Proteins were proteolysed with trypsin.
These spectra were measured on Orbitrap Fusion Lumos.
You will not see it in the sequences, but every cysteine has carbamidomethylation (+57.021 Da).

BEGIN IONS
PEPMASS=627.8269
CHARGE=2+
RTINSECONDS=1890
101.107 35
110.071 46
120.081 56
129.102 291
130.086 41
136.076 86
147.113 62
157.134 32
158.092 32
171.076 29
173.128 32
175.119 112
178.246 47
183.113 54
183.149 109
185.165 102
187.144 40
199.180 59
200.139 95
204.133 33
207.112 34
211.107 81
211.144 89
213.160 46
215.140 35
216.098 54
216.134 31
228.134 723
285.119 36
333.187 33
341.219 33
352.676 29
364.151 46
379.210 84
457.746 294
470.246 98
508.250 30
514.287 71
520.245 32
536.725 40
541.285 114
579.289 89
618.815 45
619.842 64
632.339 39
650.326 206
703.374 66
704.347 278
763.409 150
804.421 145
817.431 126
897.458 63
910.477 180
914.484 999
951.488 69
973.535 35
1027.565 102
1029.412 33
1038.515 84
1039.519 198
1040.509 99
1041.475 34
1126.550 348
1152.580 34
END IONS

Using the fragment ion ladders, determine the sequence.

Precursor at m/z 627.8269 and 2+, hence neutral mass 1253.639 Da.

y ions, from the C-terminus, starting at water plus a proton (19.018):
y1 175.119: +156.101 = R
y3 379.210: +204.091 = perhaps F + G (order unknown)
y4 508.250: +129.040 = E
y5 579.289: +71.039 = A
y6 650.326: +71.037 = A
y7 763.409: +113.083 = L/I
y8 910.477: +147.068 = F
y9 1039.519: +129.042 = E
y10 1126.550: +87.031 = S
From the last y ion to the whole peptide (MH+): 128.10 = K

What the steps support is KSEFLAAE<204.091>R; they leave the rest open. Read L as L or I.

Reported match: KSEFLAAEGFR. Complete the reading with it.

204.091 Da is GF, whose residues add up to 204.090.
The whole peptide comes to 1253.640 Da, against 1253.639 measured.

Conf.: confident
Ion assignments: 1126.550 = y10, 650.326 = y6, 1039.519 = y9, 910.477 = y8, 763.409 = y7, 175.119 = y1, 579.289 = y5, 379.210 = y3, 120.081 = imm F, 364.151 = int(SEF), 618.815 = prec-H2O++, 101.107 = a1, 158.092 = y1-NH3, 216.134 = b2, 508.250 = y4
Probably mixed in: INLPIYAHGTR (2+, m/z 627.85): 228.134 = b2, 333.187 = y3, 341.219 = b3, 470.246 = y4, 541.285 = y5, 704.347 = y6, 817.431 = y7, 914.484 = y8, 1027.565 = y9